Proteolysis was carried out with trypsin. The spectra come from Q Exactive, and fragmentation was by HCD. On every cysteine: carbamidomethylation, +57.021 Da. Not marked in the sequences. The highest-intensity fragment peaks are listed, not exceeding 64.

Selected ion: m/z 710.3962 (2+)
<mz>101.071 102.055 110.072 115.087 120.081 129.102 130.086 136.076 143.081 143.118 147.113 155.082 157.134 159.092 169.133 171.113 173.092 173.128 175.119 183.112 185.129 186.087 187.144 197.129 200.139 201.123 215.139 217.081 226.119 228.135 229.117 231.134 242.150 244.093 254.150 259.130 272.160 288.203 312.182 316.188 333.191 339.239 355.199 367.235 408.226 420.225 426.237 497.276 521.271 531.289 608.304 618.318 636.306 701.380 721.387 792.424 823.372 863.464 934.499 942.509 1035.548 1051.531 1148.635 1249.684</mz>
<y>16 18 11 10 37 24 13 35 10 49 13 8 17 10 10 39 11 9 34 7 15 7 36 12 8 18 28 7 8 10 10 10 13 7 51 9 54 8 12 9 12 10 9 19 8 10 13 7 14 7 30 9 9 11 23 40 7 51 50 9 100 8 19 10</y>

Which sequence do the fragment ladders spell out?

Precursor at m/z 710.3962 and 2+, hence neutral mass 1418.778 Da.

y ions read from the C-terminal end; the starting point is water plus a proton (19.018):
y1 147.113: +128.095 = K
y2 333.191: +186.078 = W
y3 420.225: +87.034 = S
y4 521.271: +101.046 = T
y5 608.304: +87.033 = S
y6 721.387: +113.083 = L/I
y7 792.424: +71.037 = A
y8 863.464: +71.040 = A
y9 934.499: +71.035 = A
y10 1035.548: +101.049 = T
y11 1148.635: +113.087 = L/I
y12 1249.684: +101.049 = T
From the final y ion to the full peptide (MH+): 170.10 = a mass that would fit A + V, or G + L/I

b ladder as read from the N-terminus, with a proton (1.007) as the base:
b2 171.113: +170.106 = a mass that would fit A + V, or G + L/I
b3 272.160: +101.047 = T

So far the sequence reads <gap 170.106>TLTAAALSTSWK, with masses in place of the unread parts. L = Leu or Ile.

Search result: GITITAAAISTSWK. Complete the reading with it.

GI weighs 170.106, for the gap of 170.106.
The peptide's calculated mass is 1418.777 Da.

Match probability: 0.99
Ion assignments:
m/z 115.087: int AA-CO
m/z 129.102: y1-H2O
m/z 130.086: y1-NH3
m/z 143.081: int AA
m/z 143.118: a2
m/z 147.113: y1
m/z 155.082: int TA-H2O
m/z 157.134: int AI-CO
m/z 159.092: immonium W
m/z 171.113: b2
m/z 173.092: int TA
m/z 173.128: int IS-CO
m/z 183.112: int IS-H2O
m/z 185.129: int AI
m/z 187.144: int IT-CO
m/z 197.129: int IT-H2O
m/z 201.123: int IS
m/z 215.139: int IT
m/z 254.150: b3-H2O
m/z 272.160: b3
m/z 316.188: int TIT
m/z 333.191: y2
m/z 367.235: b4-H2O
m/z 420.225: y3
m/z 521.271: y4
m/z 608.304: y5
m/z 721.387: y6
m/z 792.424: y7
m/z 863.464: y8
m/z 934.499: y9
m/z 1035.548: y10
m/z 1148.635: y11
m/z 1249.684: y12